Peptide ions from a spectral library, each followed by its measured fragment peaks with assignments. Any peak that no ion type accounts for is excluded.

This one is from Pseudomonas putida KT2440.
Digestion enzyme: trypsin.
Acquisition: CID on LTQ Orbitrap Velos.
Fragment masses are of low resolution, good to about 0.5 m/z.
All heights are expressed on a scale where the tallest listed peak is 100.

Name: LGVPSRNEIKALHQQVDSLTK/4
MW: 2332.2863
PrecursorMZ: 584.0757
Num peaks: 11
448.23 7 y(4)
547.93 3 b(10) 2+
662.25 4 y(6)
683.19 10 y(18)-NH3 3+ or y(18)-H2O 3+
688.98 100 y(18) 3+
708.52 11 b(13) 2+
740.72 18 y(13) 2+ or y(20) 3+
790.33 3 y(7)
791.29 1 y(7) 13C
853.27 5 b(8)
854.39 2 b(8) 13C
How sure: confident, 99%